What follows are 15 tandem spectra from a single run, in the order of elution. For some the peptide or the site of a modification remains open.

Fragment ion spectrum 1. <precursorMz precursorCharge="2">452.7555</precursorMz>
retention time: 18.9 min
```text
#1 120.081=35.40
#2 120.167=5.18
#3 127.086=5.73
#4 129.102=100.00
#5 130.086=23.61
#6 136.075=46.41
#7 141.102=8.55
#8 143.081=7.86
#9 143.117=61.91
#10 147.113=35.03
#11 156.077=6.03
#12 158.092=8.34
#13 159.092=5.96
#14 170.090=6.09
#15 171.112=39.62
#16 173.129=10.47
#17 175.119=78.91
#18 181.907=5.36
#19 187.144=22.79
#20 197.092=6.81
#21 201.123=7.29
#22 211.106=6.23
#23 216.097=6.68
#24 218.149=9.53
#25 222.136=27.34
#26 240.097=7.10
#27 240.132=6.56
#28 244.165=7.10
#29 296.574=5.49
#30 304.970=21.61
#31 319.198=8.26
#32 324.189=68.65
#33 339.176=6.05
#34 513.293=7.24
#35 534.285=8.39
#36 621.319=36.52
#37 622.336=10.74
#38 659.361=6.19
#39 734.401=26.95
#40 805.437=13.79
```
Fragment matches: 147.113 y1 | 218.149 y2 | 319.198 y3 | 534.285 y5 | 621.319 y6 | 734.401 y7 | 805.437 y8 | 171.112 b2 | 129.102 y1-H2O | 130.086 y1-NH3 | 201.123 y2-NH3 | 143.117 a2
Top candidate: VALSTNTAK (99%)
Bonds covered: 7 of 8

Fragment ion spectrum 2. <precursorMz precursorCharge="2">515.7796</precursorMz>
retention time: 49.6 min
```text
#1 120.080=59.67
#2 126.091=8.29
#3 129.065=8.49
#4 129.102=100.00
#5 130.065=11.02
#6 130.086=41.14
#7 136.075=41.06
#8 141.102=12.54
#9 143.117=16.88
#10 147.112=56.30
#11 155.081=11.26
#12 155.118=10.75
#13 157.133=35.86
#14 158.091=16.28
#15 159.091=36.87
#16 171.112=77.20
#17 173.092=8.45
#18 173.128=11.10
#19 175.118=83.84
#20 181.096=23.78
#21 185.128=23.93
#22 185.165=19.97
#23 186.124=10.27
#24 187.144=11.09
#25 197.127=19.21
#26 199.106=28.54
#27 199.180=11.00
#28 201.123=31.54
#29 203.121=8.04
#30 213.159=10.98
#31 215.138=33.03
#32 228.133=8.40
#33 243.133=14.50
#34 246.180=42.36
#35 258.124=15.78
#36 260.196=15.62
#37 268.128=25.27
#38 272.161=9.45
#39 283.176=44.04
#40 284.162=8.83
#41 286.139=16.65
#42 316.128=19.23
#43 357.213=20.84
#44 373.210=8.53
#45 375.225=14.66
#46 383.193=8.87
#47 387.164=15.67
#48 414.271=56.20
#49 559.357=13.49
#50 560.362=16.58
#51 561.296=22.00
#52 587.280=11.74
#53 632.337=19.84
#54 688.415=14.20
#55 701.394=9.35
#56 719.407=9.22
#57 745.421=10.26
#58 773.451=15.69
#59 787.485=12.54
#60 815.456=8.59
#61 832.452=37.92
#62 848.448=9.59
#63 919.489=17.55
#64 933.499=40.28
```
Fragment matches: 147.112 y1 | 246.180 y2 | 375.225 y3 | 561.296 y4 | 632.337 y5 | 745.421 y6 | 373.210 y6++ | 832.452 y7 | 933.499 y8 | 199.106 b2 | 286.139 b3 | 129.102 y1-H2O | 130.086 y1-NH3 | 357.213 y3-H2O | 181.096 b2-H2O | 268.128 b3-H2O | 171.112 a2 | 272.161 internal SLA | 387.164 internal AWE | 159.091 imm W
Top candidate: PTSLAWEVK (99%)
Bonds covered: 8 of 8

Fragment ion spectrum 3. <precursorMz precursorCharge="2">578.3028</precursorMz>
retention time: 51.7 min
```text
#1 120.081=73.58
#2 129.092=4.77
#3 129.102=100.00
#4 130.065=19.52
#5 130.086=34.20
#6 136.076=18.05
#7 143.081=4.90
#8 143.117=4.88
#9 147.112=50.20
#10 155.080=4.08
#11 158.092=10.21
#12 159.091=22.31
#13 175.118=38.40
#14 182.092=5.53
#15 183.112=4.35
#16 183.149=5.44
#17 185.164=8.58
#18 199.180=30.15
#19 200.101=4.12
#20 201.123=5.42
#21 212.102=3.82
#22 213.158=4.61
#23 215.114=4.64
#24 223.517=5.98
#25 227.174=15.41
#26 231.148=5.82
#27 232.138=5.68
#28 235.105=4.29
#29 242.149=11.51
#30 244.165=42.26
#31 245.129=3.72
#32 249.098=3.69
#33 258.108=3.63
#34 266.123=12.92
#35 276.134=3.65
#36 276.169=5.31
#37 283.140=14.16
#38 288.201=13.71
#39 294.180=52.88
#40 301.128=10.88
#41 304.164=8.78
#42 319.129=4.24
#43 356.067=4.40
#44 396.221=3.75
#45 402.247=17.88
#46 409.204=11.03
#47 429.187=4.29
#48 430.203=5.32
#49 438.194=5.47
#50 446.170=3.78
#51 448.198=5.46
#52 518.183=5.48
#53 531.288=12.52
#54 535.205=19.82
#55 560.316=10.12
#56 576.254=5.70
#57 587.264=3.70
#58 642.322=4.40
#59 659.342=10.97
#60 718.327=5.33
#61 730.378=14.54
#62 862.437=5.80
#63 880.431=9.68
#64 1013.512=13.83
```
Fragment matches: 147.112 y1 | 294.180 y2 | 409.204 y3 | 880.431 y8 | 276.169 b2 | 862.437 b8 | 129.102 y1-H2O | 130.086 y1-NH3 | 730.378 b7-NH3 | 304.164 internal FGV | 120.081 imm F
Top candidate: KFGVLSDN(+0.98)FK (45%)

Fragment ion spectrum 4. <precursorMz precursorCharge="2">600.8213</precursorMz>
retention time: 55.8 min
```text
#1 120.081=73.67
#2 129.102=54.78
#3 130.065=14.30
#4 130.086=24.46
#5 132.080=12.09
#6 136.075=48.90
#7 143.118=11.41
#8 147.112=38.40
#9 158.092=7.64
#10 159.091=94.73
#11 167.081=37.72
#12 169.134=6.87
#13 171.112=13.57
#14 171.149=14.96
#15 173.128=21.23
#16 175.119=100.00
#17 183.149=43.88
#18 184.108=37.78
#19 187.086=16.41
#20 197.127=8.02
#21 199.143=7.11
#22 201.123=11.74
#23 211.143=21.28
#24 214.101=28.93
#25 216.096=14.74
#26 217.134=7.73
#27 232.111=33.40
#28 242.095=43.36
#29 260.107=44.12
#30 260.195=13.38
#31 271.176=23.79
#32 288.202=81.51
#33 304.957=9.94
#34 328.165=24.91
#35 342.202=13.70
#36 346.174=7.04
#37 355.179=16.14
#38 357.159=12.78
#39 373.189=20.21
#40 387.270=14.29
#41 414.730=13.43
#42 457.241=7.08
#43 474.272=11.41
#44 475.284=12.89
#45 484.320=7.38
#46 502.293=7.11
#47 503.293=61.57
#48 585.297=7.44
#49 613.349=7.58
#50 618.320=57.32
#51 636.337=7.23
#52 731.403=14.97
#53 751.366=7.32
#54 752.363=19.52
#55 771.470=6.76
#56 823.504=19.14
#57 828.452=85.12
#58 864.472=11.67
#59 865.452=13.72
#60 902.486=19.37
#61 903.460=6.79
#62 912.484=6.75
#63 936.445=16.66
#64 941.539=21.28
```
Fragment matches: 175.119 y1 | 288.202 y2 | 503.293 y4 | 618.320 y5 | 731.403 y6 | 828.452 y7 | 414.730 y7++ | 941.539 y8 | 260.107 b2 | 373.189 b3 | 158.092 y1-NH3 | 271.176 y2-NH3 | 242.095 b2-H2O | 355.179 b3-H2O | 232.111 a2
Top candidate: QMLPLN(+0.98)TNIR (90%) or QMLPLNTN(+0.98)IR (10%)
Bonds covered: 7 of 9

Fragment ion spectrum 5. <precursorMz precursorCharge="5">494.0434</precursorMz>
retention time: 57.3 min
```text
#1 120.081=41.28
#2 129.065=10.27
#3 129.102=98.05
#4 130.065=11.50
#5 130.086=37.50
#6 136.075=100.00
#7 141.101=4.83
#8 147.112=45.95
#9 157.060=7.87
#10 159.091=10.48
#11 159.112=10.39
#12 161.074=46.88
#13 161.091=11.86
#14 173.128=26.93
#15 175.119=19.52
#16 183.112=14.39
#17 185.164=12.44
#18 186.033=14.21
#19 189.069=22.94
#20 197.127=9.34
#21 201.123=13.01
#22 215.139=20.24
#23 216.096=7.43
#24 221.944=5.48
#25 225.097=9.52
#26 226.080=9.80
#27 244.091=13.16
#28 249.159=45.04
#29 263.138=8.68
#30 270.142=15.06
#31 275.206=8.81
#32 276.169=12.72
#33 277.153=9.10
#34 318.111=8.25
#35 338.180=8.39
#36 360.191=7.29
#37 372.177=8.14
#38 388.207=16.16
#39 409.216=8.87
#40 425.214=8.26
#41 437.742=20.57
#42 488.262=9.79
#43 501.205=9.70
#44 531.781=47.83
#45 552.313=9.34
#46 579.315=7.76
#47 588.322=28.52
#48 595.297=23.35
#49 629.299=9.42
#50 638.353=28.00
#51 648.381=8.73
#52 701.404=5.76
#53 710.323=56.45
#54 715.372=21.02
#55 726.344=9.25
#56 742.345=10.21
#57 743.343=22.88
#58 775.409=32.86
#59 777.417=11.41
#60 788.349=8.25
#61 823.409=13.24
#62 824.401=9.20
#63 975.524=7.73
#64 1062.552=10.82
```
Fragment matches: 147.112 y1 | 275.206 y2 | 638.353 y5 | 775.409 y6 | 388.207 y6++ | 975.524 y8 | 488.262 y8++ | 1062.552 y9 | 531.781 y9++ | 588.322 y10++ | 189.069 b2 | 318.111 b3 | 788.349 b7 | 129.102 y1-H2O | 130.086 y1-NH3 | 579.315 y10-H2O++ | 161.074 a2 | 338.180 internal SIH | 425.214 internal SSIH | 501.205 internal HSEF | 120.081 imm F
Top candidate: GMENLDKDNSSVLSSIHSEFKK with an M+1 precursor (90%)
Bonds covered: 10 of 21

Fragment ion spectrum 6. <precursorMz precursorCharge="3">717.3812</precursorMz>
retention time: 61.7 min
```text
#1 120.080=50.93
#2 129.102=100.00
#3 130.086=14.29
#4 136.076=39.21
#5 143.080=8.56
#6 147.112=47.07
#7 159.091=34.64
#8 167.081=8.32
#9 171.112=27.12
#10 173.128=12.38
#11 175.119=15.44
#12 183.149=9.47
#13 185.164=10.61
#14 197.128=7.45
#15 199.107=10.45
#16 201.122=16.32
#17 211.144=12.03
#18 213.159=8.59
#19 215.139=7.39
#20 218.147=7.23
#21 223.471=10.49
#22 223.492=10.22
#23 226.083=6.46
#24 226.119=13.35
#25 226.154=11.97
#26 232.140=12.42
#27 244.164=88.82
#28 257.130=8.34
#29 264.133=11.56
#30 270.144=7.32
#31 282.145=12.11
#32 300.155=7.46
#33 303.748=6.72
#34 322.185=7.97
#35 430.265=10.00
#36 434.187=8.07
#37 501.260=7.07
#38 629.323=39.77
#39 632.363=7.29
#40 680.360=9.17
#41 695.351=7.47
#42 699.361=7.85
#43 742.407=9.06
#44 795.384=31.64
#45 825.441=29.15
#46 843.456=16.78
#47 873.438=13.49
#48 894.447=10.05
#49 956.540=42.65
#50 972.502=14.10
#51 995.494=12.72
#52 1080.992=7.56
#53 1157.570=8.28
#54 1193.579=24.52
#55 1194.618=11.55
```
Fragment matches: 147.112 y1 | 244.164 y2 | 430.265 y4 | 680.360 y6 | 795.384 y7 | 894.447 y8 | 995.494 y9 | 501.260 b5 | 629.323 b6 | 742.407 b7 | 843.456 b8 | 956.540 b9 | 129.102 y1-H2O | 130.086 y1-NH3 | 226.154 y2-H2O | 873.438 y16-H2O++ | 825.441 b8-H2O | 171.112 internal PT-CO | 173.128 internal LS-CO | 183.149 internal LP-CO | 197.128 internal VP | 199.107 internal PT | 201.122 internal LS | 211.144 internal LP | 215.139 internal IT | 282.145 internal PTT-H2O | 300.155 internal PTT | 136.076 imm Y
Top candidate: KLSGDQITLPTTVDYSSVPK with an M+1 precursor (99%)
Bonds covered: 12 of 19

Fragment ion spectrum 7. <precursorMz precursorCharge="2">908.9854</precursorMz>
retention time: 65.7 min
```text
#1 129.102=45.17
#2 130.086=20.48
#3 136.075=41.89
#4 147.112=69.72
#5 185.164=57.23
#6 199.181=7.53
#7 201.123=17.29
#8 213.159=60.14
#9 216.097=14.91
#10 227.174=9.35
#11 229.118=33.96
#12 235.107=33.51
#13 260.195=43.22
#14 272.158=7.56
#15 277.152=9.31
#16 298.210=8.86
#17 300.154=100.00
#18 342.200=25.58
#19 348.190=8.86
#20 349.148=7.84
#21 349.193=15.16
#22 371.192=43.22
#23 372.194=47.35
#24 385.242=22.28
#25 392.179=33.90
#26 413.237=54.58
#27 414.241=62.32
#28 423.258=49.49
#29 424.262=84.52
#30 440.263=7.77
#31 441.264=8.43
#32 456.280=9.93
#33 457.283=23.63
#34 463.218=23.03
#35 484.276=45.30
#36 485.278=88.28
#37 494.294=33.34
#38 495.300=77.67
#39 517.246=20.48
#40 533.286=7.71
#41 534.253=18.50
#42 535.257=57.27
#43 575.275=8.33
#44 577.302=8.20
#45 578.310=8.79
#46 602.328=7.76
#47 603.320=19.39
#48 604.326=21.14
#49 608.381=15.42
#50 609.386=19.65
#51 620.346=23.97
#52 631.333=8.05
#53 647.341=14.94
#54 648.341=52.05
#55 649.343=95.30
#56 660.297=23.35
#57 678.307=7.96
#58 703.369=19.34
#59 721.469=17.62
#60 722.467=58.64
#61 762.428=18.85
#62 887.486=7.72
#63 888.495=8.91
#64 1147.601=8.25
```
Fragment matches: 147.112 y1 | 575.275 y5 | 703.369 y6 | 887.486 y8 | 213.159 b2 | 441.264 b4 | 129.102 y1-H2O | 130.086 y1-NH3 | 201.123 y2-NH3 | 423.258 b4-H2O | 185.164 a2 | 888.495 y8 13C
Top candidate: VLLDLDMQAIKDNQAK with an M+2 precursor (75%)

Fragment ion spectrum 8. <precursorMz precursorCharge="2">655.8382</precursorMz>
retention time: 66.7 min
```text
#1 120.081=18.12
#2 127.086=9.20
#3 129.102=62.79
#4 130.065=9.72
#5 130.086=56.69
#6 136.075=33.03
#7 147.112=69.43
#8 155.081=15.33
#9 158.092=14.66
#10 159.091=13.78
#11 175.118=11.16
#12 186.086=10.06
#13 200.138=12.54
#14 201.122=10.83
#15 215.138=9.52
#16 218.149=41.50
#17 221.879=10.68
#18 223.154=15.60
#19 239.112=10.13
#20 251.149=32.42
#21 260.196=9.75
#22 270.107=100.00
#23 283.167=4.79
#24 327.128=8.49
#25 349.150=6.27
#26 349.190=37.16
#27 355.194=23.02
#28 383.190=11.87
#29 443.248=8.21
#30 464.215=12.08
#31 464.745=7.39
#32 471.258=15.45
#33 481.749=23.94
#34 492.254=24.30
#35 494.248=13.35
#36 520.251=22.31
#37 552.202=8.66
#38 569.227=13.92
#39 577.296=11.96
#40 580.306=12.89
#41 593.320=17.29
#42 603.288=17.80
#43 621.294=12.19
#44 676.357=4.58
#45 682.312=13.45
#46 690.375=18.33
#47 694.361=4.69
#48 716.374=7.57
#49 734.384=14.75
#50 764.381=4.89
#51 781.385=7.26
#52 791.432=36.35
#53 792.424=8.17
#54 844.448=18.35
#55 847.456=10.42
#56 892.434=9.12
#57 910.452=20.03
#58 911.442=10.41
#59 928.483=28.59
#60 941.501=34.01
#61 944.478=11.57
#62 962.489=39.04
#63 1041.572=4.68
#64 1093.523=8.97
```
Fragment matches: 147.112 y1 | 218.149 y2 | 349.190 y3 | 464.215 y4 | 577.296 y5 | 690.375 y6 | 791.432 y7 | 928.483 y8 | 464.745 y8++ | 1041.572 y9 | 155.081 b2 | 270.107 b3 | 383.190 b4 | 520.251 b5 | 621.294 b6 | 734.384 b7 | 847.456 b8 | 962.489 b9 | 481.749 b9++ | 1093.523 b10 | 129.102 y1-H2O | 130.086 y1-NH3 | 200.138 y2-H2O | 201.122 y2-NH3 | 911.442 y8-NH3 | 603.288 b6-H2O | 716.374 b7-H2O | 944.478 b9-H2O | 127.086 a2 | 355.194 a4 | 492.254 a5 | 215.138 internal TL | 223.154 internal LH-CO | 239.112 internal HT | 251.149 internal LH | 443.248 internal TLLD
Top candidate: PGDLHTLLDMAK (99%)
Bonds covered: 10 of 11

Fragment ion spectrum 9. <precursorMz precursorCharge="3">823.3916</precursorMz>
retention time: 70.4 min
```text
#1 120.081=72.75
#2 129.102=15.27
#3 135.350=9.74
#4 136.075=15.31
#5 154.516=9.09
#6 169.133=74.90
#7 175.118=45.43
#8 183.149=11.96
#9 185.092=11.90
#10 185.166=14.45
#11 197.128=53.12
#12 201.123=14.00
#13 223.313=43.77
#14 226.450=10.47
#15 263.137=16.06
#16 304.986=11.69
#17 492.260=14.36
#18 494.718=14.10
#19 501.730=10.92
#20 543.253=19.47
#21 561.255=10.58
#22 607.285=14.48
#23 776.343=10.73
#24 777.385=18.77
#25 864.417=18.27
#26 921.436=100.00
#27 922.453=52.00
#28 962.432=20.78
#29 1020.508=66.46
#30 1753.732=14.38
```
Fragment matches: 175.118 y1 | 492.260 y4 | 607.285 y5 | 777.385 y7 | 864.417 y8 | 921.436 y9 | 1020.508 y10 | 201.123 b2 | 169.133 internal PV-CO | 185.092 internal SP | 197.128 internal PV | 120.081 imm F
Top candidate: LSETSHM(+15.99)DVFSPVVGSGIDVMSR with an M+2 precursor (90%)
Bonds covered: 8 of 22

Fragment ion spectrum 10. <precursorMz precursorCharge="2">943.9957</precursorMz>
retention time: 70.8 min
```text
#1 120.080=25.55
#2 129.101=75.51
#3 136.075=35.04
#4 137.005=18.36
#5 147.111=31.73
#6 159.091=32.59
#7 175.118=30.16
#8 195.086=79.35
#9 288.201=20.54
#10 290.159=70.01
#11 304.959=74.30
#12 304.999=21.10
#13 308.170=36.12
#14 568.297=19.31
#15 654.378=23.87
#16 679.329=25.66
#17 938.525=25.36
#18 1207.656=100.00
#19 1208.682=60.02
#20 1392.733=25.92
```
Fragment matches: 175.118 y1 | 288.201 y2 | 938.525 y8 | 1207.656 y11 | 1392.733 y13 | 195.086 b2 | 308.170 b3 | 679.329 b6 | 290.159 b3-H2O | 159.091 imm W
Top candidate: HGLWGQPATPLPDVELR with an M+1 precursor (90%)
Bonds covered: 7 of 16

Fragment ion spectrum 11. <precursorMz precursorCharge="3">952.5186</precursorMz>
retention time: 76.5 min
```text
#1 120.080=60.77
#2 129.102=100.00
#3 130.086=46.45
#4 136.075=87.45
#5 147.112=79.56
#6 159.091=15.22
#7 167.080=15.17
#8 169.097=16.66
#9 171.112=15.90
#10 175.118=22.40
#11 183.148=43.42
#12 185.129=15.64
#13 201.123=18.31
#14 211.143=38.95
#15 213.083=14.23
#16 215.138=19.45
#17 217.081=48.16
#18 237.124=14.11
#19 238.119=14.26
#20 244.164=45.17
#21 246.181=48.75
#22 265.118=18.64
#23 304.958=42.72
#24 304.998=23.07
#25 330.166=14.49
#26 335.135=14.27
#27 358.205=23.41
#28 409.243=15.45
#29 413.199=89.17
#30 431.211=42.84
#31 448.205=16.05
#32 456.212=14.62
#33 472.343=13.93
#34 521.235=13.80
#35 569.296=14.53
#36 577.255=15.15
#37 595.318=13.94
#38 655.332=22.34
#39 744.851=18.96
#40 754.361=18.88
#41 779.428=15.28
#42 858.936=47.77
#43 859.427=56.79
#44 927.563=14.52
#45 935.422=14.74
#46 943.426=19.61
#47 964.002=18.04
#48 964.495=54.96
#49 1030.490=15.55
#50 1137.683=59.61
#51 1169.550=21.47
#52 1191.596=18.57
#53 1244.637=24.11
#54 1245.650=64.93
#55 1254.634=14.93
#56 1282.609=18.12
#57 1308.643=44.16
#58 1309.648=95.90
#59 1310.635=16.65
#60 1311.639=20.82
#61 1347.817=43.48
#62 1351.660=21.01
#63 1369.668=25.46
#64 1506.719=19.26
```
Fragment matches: 147.112 y1 | 246.181 y2 | 472.343 y4 | 1137.683 y11 | 1347.817 y13 | 1169.550 b10 | 1369.668 b12 | 1506.719 b13 | 858.936 b15++ | 964.002 b17++ | 1191.596 b22++ | 129.102 y1-H2O | 130.086 y1-NH3 | 1351.660 b12-H2O | 744.851 b13-H2O++ | 964.495 b17++ 13C
Top candidate: RQQAQEEELGISHPIPLPSAAELLVK with an M+2 precursor (85%)
Bonds covered: 8 of 25

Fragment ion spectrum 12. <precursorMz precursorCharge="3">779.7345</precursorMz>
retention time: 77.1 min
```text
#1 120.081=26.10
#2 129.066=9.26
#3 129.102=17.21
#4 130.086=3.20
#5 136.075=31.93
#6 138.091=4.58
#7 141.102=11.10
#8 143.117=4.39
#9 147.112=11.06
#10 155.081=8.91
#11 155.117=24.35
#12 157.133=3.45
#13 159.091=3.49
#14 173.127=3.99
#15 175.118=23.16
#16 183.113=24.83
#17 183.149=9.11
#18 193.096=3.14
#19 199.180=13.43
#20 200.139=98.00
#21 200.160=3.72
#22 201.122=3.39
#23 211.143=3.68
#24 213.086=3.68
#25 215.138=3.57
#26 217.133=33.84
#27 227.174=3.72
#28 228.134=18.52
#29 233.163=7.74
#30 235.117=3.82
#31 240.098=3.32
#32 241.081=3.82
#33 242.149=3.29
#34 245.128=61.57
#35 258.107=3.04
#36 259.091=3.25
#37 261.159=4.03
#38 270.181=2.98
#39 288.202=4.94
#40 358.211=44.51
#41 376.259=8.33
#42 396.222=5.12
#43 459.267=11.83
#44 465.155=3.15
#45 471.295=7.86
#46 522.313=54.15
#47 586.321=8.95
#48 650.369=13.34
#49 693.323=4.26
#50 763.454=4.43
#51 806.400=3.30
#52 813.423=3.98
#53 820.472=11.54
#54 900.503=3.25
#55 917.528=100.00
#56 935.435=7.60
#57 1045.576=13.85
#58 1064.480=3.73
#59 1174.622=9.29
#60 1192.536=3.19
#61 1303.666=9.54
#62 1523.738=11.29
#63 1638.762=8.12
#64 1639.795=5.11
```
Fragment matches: 175.118 y1 | 288.202 y2 | 522.313 y4 | 650.369 y5 | 763.454 y6 | 820.472 y7 | 917.528 y8 | 459.267 y8++ | 1045.576 y9 | 1174.622 y10 | 1303.666 y11 | 1523.738 y13 | 1638.762 y14 | 228.134 b2 | 900.503 y8-NH3 | 200.139 a2 | 155.081 internal PG | 183.149 internal LP-CO | 199.180 internal LI-CO | 211.143 internal LP | 217.133 internal PF-CO | 227.174 internal LI | 233.163 internal FL-CO | 235.117 internal PH | 240.098 internal EQ-H2O | 241.081 internal EE-H2O | 242.149 internal LQ | 245.128 internal PF | 258.107 internal EQ | 259.091 internal EE | 261.159 internal FL | 358.211 internal LPF | 396.222 internal QPGL | 471.295 internal LPFL | 586.321 internal PFLID | 120.081 imm F | 136.075 imm Y
Top candidate: NLPFLIDGYEEQPGLQPHIR with an M+1 precursor (95%)
Bonds covered: 13 of 19

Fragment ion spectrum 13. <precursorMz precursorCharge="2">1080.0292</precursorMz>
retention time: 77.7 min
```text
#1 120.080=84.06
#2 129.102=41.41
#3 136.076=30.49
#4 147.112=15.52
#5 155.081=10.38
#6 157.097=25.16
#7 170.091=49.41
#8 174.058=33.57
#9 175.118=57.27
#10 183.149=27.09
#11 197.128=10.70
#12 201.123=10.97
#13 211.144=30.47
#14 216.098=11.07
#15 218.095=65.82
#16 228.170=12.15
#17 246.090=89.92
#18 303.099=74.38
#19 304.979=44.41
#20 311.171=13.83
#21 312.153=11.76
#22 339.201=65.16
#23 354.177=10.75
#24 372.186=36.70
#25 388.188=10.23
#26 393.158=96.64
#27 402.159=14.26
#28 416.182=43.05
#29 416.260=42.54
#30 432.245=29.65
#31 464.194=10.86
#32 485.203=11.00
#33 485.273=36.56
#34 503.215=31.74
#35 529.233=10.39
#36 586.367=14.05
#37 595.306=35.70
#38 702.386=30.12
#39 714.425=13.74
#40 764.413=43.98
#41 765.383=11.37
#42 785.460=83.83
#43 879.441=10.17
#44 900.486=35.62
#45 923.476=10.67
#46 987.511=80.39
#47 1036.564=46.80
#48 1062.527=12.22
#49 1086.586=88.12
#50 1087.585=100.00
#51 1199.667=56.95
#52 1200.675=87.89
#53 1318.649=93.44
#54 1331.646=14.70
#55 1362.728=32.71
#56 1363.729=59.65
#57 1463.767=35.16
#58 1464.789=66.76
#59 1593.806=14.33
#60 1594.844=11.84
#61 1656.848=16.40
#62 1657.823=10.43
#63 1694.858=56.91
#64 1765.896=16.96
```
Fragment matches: 175.118 y1 | 416.260 y3 | 586.367 y5 | 714.425 y6 | 785.460 y7 | 900.486 y8 | 987.511 y9 | 1086.586 y10 | 1199.667 y11 | 1362.728 y12 | 1463.767 y13 | 246.090 b2 | 393.158 b3 | 464.194 b4 | 218.095 a2 | 402.159 internal SDAQ | 120.080 imm F | 136.076 imm Y | 1087.585 y10 13C | 1200.675 y11 13C | 1363.729 y12 13C
Top candidate: NMFATETYIVSDAQAVQIR with an M+2 precursor (99%)
Bonds covered: 14 of 18

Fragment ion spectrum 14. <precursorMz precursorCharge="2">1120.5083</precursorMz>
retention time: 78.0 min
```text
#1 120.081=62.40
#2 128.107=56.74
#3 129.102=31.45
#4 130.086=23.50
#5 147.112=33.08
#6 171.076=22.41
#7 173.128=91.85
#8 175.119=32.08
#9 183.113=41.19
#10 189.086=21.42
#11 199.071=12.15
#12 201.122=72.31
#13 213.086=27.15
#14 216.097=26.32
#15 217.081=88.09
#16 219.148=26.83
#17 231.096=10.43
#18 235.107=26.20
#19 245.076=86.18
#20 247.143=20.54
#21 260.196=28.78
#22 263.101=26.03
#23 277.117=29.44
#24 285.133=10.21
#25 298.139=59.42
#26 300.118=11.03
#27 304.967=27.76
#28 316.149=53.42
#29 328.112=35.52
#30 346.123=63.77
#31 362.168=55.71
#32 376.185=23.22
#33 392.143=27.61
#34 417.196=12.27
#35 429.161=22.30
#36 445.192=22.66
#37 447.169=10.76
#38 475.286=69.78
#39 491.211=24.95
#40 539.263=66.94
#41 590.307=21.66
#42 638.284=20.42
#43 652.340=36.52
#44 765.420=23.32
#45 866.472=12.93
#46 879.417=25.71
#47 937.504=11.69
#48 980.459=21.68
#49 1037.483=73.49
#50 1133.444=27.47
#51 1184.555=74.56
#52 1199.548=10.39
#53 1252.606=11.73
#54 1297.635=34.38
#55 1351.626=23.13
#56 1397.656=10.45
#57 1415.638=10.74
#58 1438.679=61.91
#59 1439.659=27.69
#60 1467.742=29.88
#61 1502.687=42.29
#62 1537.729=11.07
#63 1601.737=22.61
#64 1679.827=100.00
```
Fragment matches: 175.119 y1 | 539.263 y4 | 652.340 y5 | 765.420 y6 | 866.472 y7 | 937.504 y8 | 1415.638 y12 | 1502.687 y13 | 1601.737 y14 | 247.143 b2 | 362.168 b3 | 638.284 b5 | 1397.656 y12-H2O | 1438.679 y13-CH4SO | 219.148 a2 | 298.139 internal EVS-H2O | 316.149 internal EVS | 376.185 internal FEV | 392.143 internal DFE | 491.211 internal DFEV | 120.081 imm F
Top candidate: VFDFEVSSEDM(+15.99)ATLLSYNR with an M+1 precursor (98%)
Bonds covered: 11 of 18

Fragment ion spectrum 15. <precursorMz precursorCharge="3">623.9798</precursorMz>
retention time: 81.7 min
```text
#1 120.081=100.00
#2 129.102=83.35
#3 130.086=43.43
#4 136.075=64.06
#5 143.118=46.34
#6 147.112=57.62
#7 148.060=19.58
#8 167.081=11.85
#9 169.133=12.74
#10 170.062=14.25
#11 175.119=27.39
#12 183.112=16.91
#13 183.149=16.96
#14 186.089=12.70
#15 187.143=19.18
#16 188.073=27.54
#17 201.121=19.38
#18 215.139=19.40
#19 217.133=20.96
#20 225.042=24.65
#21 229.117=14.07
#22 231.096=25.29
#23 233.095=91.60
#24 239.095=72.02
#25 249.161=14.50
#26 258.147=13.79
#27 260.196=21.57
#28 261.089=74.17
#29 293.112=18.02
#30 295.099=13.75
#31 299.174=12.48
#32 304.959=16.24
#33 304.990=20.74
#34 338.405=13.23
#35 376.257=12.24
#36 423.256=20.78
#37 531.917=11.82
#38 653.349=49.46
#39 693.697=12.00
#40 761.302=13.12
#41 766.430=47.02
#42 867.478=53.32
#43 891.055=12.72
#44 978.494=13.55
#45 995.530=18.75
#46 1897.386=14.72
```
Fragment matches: 147.112 y1 | 260.196 y2 | 423.256 y3 | 653.349 y5 | 766.430 y6 | 867.478 y7 | 995.530 y8 | 261.089 b2 | 761.302 b7 | 129.102 y1-H2O | 130.086 y1-NH3 | 233.095 a2 | 183.112 internal LS-H2O | 187.143 internal TL-CO | 201.121 internal LS | 215.139 internal TL | 231.096 internal TE | 293.112 internal EY | 136.075 imm Y
Top candidate: MELSDANLQTLTEYLK with an M+1 precursor (99%)
Bonds covered: 9 of 15

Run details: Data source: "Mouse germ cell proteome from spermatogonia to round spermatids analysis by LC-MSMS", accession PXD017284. Origin (species): Mus musculus. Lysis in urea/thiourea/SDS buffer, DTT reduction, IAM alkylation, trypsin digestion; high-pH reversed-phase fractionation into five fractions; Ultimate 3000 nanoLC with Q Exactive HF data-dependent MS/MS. The sample: material: male germ cells; fraction: fraction 3. Proteins were proteolysed with trypsin. Spectra were acquired by HCD fragmentation; the instrument was Q Exactive HF.